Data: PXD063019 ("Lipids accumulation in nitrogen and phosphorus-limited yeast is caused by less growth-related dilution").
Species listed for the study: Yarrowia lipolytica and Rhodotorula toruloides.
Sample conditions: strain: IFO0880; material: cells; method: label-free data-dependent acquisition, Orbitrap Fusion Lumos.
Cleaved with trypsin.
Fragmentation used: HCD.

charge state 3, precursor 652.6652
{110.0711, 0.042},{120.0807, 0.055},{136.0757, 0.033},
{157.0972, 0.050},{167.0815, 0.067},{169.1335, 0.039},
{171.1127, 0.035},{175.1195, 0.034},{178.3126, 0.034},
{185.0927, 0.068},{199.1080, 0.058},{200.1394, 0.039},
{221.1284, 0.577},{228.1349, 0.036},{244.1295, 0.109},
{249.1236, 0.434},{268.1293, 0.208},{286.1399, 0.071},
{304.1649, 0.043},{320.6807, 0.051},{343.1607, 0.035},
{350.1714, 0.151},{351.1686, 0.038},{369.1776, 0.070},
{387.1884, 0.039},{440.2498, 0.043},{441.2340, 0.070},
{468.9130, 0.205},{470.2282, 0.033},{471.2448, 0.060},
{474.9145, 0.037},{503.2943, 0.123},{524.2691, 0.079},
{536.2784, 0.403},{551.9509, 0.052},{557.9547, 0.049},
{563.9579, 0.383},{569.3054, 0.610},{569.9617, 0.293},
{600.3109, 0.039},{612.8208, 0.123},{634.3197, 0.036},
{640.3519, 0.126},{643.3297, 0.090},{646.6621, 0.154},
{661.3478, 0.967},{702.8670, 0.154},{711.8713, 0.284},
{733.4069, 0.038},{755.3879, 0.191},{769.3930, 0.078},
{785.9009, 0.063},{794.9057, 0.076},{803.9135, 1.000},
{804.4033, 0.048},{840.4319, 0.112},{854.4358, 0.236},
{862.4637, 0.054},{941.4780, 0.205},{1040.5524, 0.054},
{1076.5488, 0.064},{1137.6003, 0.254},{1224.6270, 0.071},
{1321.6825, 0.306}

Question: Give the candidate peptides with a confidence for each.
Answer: TFTPSTPSPVTAEHGLSAR (0.99)

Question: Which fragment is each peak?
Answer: immonium H 110.0711 | immonium F 120.0807 | internal-PS-28 157.0972 | internal-PS-18 167.0815 | internal-GL 171.1127 | y1 175.1195 | internal-PS 185.0927 | internal-TP 199.1080 | a2 221.1284 | b2 249.1236 | internal-TPS-18 268.1293 | internal-TPS 286.1399 | y6^2 320.6807 | b3 350.1714 | internal-TPST 387.1884 | internal-PSTPS 470.2282 | y9^2 471.2448 | y5 503.2943 | y16^3 536.2784 | y11^2 569.3054 | y17^3 569.9617 | y12^2 612.8208 | y6 640.3519 | precursor-18^3 646.6621 | y13^2 661.3478 | y14-18^2 702.8670 | y14^2 711.8713 | y15^2 755.3879 | y7 769.3930 | y16-18^2 794.9057 | y16^2 803.9135 | y8 840.4319 | y17^2 854.4358 | y9 941.4780 | y10 1040.5524 | y11 1137.6003 | y12 1224.6270 | y13 1321.6825